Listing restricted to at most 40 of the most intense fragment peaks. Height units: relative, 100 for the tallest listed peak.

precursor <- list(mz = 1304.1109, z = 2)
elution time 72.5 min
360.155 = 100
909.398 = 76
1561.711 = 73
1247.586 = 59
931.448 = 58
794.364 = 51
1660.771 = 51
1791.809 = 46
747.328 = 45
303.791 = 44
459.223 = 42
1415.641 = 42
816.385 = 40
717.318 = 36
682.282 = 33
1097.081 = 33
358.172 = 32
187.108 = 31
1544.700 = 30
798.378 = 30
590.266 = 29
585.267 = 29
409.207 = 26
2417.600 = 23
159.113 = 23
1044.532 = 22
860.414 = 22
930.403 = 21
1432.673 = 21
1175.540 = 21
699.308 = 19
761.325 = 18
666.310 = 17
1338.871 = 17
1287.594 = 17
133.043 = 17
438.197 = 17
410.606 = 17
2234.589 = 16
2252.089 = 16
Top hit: SVGNPFDVMVEQGPQIDQEQFDK (almost certain, 99%)
PTMs: none | Calculated mass: 2606.1959 Da | Backbone bonds with an ion: 12 of 22 | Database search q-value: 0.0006 | Observed mass: 2606.207 Da | Stretches of unproven order: S1-V2, G3-N4, P5-D7, Q12-G13, P14-I16, E19-Q20, F21-K23
Explained peaks: [(409.207, "y3 +FDK"), (666.310, "y5 +EQ"), (794.364, "y6 +Q"), (909.398, "y7 +D"), (1247.586, "y10 +PQI"), (1432.673, "y12 +QG"), (1561.711, "y13 +E"), (1660.771, "y14 +V"), (1791.809, "y15 +M"), (187.108, "b2 +SV"), (358.172, "b4 +GN"), (717.318, "b7 +PFD"), (816.385, "b8 +V"), (1175.540, "b11 +MVE"), (1287.594, "y11-NH3"), (1415.641, "y12-NH3"), (1544.700, "y13-NH3"), (438.197, "b5-NH3"), (585.267, "b6-NH3"), (699.308, "b7-H2O"), (798.378, "b8-H2O"), (930.403, "b9-NH3"), (159.113, "a2"), (360.155, "int(PFD)"), (459.223, "int(PFDV)"), (590.266, "int(PFDVM)")]

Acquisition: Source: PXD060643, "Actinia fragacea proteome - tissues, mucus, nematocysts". Sample species: Actinia fragacea. The sample: extract: SDT buffer protein extract, trypsin digest. Proteolysis was carried out with trypsin. Setup: Q Exactive HF, HCD.